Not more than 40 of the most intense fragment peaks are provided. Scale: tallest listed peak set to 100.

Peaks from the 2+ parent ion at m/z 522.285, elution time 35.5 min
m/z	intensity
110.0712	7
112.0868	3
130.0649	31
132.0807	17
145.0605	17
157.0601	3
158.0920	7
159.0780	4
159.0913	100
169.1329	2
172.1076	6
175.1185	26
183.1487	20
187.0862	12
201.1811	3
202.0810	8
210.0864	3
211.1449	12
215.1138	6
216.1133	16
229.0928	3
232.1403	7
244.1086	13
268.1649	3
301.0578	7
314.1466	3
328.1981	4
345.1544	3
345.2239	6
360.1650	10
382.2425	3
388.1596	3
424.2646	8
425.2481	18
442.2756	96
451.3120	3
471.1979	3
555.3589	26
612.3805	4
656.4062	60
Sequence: SGGWTIPIGR
ID confidence: almost certain, 99%
Mods: none | Bonds covered: 8 of 9 | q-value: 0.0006 | Precursor neutral mass: 1042.555 Da | Order taken from the database: S1-G2
Matched peaks:
110.0712	7	n/a
112.0868	3	Imm-R-NH3
130.0649	31	n/a
132.0807	17	n/a
145.0605	17	b2
157.0601	3	n/a
158.0920	7	y1-NH3
159.0780	4	n/a
159.0913	100	Imm-W
169.1329	2	n/a
172.1076	6	n/a
175.1185	26	y1
183.1487	20	internal-IP-CO
187.0862	12	n/a
201.1811	3	n/a
202.0810	8	b3
210.0864	3	n/a
211.1449	12	internal-IP
215.1138	6	y2-NH3
216.1133	16	internal-GW-CO
229.0928	3	n/a
232.1403	7	y2
244.1086	13	internal-GW
268.1649	3	internal-PIG
301.0578	7	n/a
314.1466	3	n/a
328.1981	4	y3-NH3
345.1544	3	internal-GWT
345.2239	6	y3
360.1650	10	a4
382.2425	3	n/a
388.1596	3	b4
424.2646	8	y4-H2O
425.2481	18	y4-NH3
442.2756	96	y4
451.3120	3	n/a
471.1979	3	b5-H2O
555.3589	26	y5
612.3805	4	n/a
656.4062	60	y6

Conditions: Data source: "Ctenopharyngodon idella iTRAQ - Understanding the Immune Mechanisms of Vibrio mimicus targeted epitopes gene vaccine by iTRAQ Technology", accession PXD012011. Organism: Ctenopharyngodon idella. Grass carp were immunised with a targeted-epitope gene vaccine against Vibrio mimicus and the host proteome was compared with a control using iTRAQ labelling. The samples were the same as those used for RNA sequencing. Cleavage enzyme: trypsin. Mass spectrometer: Q Exactive.